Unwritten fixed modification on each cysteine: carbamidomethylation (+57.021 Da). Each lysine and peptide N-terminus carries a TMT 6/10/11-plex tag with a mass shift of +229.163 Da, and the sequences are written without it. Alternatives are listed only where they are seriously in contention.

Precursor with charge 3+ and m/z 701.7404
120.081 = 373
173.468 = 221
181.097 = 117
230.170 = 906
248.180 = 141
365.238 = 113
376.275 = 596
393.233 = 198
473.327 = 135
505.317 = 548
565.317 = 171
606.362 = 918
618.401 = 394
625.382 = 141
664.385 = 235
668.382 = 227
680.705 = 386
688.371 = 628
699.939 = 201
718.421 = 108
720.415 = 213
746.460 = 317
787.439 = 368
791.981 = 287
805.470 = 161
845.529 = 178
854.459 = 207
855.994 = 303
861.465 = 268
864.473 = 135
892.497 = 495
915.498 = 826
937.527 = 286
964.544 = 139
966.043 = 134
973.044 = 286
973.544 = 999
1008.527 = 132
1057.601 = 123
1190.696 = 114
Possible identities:
1. YTAVLDKWYEK - 0.99
Chemical formula: C92[13C]12H158N17[15N]3O25; Calculated monoisotopic mass: 2102.2021 Da; Precursor error: -1.3 ppm; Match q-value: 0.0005; Protein match: V-type proton ATPase catalytic subunit A (CTHT_0027860, G0S792)
Peak labels: tag ion 230.170 | a1 365.238 | y1 376.275 | b1 393.233 | y2 505.317 | b3 565.317 | y5^2+ 606.362 | b7^2+ 625.382 | b4 664.385 | y3 668.382 | b8^2+ 718.421 | y7^2+ 720.415 | y9^2+ 805.470 | y4 854.459 | y10^2+ 855.994 | b10^2+ 864.473 | b6 892.497

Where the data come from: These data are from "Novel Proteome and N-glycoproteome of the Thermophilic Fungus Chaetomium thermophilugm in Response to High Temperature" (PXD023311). Species sampled: Thermochaetoides thermophila. Recorded for this sample: strain: CGMCC 3.17990; material: mycelium; medium: CCM medium; time: 3 days growth; temperature: 30, 50 and 55 °C mixed in one TMT set; fraction: 16. Digestion protease: trypsin. Run on Q Exactive Plus, fragmented with HCD.